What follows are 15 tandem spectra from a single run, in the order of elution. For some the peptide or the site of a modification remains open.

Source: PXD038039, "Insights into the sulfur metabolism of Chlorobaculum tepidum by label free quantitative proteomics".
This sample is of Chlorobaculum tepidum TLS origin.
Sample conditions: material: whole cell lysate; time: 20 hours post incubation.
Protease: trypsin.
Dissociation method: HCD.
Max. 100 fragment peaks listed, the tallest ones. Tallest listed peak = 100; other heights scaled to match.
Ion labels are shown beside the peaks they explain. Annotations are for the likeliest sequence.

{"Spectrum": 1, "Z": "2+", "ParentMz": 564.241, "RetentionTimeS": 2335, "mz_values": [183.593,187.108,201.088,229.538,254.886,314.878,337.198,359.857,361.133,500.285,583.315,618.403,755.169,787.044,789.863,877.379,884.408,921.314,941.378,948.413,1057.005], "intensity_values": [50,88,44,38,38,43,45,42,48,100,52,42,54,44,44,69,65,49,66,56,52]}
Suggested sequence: no reliable match

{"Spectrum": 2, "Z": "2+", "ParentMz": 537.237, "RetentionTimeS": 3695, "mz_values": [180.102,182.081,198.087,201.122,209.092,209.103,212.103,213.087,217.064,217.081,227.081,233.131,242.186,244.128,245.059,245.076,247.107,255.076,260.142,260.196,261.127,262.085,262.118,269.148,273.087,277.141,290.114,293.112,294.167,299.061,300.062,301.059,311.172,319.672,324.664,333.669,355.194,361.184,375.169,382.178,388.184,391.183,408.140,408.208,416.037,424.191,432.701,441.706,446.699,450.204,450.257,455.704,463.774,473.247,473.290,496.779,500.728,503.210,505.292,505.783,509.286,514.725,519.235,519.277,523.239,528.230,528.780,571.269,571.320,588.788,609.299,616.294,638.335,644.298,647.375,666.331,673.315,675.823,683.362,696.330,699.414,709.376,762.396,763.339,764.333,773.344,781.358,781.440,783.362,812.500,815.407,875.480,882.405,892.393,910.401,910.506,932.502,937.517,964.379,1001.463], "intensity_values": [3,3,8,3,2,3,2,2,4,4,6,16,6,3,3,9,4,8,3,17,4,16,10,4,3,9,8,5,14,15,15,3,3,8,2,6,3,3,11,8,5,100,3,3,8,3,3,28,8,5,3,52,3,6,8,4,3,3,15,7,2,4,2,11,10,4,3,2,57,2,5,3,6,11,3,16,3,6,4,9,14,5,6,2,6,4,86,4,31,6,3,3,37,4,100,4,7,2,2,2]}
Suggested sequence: no reliable match

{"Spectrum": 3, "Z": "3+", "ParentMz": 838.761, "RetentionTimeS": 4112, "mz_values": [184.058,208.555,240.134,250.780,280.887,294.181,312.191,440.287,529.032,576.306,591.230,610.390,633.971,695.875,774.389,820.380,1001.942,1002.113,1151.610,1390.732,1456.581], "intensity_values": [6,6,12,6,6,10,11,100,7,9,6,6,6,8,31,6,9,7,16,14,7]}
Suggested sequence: unidentified

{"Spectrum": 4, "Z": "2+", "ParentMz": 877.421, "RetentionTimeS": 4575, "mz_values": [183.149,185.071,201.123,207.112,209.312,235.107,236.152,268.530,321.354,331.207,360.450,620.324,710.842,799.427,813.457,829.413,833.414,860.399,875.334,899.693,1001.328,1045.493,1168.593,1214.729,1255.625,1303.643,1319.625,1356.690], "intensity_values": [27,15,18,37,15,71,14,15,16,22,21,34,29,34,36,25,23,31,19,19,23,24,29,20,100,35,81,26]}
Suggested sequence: no peptide assigned

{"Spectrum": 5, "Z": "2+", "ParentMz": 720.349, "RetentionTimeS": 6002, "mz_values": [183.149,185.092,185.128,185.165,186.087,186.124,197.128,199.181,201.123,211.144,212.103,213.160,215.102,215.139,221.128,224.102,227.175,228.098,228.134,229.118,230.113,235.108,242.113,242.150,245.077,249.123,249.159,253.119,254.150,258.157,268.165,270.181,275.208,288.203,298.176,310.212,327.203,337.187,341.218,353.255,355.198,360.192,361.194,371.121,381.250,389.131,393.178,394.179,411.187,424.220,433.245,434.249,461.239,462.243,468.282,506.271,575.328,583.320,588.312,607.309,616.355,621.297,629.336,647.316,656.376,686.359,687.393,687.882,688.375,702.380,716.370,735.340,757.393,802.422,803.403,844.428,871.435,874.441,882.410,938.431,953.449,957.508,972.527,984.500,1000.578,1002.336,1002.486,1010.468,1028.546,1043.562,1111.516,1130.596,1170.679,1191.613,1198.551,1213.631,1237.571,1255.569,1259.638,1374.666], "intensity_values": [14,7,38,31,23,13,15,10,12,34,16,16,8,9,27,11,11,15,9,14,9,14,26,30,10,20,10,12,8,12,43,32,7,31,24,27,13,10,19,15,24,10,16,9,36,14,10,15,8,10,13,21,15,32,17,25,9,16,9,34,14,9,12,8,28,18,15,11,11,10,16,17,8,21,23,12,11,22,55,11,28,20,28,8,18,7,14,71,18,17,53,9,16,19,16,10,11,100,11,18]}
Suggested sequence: not identified

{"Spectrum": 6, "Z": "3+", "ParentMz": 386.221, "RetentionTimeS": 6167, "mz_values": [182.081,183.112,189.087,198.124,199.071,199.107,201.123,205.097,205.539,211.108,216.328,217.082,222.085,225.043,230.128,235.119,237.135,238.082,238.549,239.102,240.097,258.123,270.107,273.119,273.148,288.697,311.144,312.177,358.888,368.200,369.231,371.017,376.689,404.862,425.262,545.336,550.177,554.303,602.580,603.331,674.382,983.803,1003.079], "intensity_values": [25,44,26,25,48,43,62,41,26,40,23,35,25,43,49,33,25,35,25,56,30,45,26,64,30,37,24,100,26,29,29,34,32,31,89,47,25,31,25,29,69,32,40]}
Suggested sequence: no confident match

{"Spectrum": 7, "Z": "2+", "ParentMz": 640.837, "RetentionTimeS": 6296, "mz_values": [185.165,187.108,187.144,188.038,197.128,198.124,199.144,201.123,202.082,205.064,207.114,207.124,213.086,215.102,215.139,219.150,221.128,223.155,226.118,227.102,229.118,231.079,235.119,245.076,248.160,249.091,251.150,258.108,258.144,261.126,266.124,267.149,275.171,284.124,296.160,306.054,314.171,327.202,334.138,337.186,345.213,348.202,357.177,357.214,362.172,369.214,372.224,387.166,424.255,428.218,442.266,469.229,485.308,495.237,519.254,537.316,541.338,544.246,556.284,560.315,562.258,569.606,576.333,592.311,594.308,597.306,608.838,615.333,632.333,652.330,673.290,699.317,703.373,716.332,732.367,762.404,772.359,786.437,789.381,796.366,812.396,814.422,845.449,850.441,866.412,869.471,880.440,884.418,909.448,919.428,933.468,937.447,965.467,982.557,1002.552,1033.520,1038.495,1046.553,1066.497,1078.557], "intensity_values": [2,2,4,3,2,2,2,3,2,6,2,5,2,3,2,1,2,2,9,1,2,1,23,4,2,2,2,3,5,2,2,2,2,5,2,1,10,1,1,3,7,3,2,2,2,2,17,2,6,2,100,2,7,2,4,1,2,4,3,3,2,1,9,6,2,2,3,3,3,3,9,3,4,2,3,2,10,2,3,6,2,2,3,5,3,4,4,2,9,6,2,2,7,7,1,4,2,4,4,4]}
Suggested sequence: unassigned
A peptide near this m/z would explain some peaks: GM[Oxidation]IDFAITGADR (2+, m/z 641.81): b2 205.064, y5 519.254, y6 632.333, y7 703.373, y8 850.441, y9 965.467, y10 1078.557

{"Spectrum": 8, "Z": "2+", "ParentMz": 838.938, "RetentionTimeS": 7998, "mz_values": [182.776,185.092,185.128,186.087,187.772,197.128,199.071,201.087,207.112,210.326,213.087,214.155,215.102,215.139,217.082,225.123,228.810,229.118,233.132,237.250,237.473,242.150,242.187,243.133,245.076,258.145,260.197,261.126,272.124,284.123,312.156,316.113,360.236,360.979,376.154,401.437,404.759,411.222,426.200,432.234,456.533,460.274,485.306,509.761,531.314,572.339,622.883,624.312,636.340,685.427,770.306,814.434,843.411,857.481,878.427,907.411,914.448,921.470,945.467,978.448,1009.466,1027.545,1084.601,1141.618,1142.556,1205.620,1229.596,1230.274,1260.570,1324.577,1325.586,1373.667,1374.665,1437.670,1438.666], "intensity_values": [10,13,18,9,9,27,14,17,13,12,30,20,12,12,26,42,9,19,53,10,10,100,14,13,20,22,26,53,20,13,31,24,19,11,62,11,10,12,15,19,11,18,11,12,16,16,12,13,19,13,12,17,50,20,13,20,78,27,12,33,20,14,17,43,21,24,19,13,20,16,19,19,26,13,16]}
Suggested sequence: unknown
A peptide near this m/z would explain some peaks: LQIDEAMM[Oxidation]AEAEALK (2+, m/z 839.90): b2 242.150, y2 260.197, y4 460.274, y5 531.314, y8 878.427, y9 1009.466, y12 1324.577, y13 1437.670

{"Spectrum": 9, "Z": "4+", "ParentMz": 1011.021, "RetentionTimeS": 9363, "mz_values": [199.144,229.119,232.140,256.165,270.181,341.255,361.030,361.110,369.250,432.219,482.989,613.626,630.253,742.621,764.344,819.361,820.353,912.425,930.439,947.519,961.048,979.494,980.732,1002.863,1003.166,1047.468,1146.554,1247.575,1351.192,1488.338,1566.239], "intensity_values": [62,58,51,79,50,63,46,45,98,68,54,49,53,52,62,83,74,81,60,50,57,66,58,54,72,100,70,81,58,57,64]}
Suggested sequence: unassigned

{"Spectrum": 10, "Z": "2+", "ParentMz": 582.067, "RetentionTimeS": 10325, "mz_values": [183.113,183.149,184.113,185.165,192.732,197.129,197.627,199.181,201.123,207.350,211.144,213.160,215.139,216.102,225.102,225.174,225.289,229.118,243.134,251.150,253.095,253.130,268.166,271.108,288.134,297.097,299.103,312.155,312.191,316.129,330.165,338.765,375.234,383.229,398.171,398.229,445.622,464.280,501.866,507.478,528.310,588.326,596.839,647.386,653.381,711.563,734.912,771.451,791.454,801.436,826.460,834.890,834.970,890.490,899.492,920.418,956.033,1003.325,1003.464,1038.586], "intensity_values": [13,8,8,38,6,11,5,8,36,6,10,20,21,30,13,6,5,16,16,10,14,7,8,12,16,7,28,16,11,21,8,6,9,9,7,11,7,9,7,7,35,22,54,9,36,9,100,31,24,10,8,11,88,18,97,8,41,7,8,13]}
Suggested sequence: none found

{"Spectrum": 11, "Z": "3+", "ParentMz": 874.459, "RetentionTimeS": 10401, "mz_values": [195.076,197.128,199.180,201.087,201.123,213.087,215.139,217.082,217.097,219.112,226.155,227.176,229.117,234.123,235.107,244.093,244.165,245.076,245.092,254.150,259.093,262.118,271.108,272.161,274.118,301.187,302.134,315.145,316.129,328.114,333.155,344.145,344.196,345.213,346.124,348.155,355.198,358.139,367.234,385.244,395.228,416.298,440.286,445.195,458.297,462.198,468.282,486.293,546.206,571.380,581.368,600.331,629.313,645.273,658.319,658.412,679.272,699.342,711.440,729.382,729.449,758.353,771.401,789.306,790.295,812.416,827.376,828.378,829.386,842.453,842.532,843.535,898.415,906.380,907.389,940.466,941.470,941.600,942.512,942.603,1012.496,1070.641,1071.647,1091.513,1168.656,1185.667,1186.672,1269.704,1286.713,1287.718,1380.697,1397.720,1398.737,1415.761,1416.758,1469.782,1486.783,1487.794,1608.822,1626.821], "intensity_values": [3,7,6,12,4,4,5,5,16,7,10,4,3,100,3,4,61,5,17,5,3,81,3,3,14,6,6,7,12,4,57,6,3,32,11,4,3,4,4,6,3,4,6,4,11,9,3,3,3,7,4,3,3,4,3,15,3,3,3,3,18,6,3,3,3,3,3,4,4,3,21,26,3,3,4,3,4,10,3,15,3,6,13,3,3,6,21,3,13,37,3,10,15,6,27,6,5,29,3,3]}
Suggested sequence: no peptide assigned
A peptide near this m/z would explain some peaks: NFAETDEVLASILTPK (2+, m/z 874.46): y2 244.165, b2 262.118, b3 333.155, y3 345.213, y4 458.297, b4 462.198, y5 571.380, y6 658.412, y7 729.449, y8 842.532, b8 906.380, y9 941.600, y10 1070.641, y11 1185.667, y12 1286.713, y13 1415.761

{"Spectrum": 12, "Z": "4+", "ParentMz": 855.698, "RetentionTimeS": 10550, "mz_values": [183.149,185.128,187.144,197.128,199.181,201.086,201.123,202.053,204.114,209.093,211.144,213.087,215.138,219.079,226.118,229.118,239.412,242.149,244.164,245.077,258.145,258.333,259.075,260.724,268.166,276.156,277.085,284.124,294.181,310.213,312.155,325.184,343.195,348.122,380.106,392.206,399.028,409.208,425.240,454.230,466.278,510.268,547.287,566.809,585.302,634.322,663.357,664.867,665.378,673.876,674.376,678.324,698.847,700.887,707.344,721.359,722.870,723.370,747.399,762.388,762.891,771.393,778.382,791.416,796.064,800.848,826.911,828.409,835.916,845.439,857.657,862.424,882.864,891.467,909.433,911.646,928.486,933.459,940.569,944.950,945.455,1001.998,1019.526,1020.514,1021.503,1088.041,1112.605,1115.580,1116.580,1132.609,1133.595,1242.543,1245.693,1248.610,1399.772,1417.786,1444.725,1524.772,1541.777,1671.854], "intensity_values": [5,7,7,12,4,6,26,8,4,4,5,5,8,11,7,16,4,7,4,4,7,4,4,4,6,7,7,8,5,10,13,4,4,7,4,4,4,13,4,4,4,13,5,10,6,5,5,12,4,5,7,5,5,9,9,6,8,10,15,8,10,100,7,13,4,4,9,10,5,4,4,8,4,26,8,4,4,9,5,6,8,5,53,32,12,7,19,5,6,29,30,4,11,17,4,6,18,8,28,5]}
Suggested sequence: none found
A peptide near this m/z would explain some peaks: DIIQNHGLQLLTAIAM[Oxidation]EPPVDLSADSIRDEK (4+, m/z 855.44): b2 229.118, y2 276.156, y4 547.287, b6 721.359, y6 747.399, b7 778.382, y7 862.424, b8 891.467, y8 933.459, b9 1019.526, b10 1132.609, b11 1245.693, y11 1248.610, b13 1417.786, y13 1444.725, y14 1541.777

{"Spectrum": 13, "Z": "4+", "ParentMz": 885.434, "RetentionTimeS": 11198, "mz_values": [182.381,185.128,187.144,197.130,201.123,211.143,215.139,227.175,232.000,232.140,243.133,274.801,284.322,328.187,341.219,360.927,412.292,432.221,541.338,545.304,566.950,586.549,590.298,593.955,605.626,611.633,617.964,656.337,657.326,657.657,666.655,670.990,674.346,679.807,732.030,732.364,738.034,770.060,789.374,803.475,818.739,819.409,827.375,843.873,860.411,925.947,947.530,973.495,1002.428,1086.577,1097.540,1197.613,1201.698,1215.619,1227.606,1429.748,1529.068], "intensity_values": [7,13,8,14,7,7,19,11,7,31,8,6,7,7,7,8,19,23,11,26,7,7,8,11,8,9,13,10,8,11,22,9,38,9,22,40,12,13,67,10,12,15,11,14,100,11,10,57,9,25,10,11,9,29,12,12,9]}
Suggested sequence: no confident match

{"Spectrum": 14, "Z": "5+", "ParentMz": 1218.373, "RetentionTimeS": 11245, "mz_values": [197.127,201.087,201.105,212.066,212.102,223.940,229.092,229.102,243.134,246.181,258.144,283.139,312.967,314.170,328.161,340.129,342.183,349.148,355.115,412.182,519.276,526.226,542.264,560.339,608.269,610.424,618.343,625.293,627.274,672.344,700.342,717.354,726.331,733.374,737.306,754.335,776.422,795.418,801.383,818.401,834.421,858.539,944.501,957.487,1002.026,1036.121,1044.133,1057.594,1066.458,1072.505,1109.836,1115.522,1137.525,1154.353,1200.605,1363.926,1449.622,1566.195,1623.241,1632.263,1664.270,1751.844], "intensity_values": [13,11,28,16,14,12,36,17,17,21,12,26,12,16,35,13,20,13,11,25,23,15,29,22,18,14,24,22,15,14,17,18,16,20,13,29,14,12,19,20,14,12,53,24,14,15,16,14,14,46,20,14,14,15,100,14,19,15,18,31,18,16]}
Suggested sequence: none found

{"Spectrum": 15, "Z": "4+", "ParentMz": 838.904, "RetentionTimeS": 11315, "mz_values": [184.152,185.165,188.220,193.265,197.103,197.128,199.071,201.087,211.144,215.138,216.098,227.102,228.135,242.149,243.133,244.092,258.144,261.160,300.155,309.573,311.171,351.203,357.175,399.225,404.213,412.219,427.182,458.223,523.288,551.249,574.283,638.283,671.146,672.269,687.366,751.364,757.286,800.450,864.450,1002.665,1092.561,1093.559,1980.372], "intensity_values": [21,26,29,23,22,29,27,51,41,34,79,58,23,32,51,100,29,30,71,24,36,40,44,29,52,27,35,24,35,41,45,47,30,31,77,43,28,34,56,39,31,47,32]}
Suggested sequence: none found